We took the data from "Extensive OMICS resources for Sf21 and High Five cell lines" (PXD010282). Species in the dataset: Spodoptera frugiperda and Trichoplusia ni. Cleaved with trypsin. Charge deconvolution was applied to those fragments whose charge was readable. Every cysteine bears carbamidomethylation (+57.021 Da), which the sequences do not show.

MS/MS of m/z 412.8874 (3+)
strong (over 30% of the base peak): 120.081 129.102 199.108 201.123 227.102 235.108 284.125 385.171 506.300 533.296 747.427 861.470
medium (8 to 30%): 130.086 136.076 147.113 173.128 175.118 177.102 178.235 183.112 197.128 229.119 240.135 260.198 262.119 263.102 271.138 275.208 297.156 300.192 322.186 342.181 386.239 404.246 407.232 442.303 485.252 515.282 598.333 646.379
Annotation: y1 +K at 147.11, y2 +K at 275.21, y4 +EE at 533.30, y5 +I at 646.38, y6 +T at 747.43, y7 +N at 861.47, b2 +LD at 229.12, y1-H2O at 129.10, y1-NH3 at 130.09, y3-H2O at 386.24, y4-H2O at 515.28, a2 at 201.12, Imm-F at 120.08
Top candidate: LDFNTIEEKK
How sure: almost certain
Elemental formula: C55H89N13O19 | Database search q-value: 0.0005 | Measured neutral mass: 1235.640 Da | Residues whose order the peaks leave open: L1-D2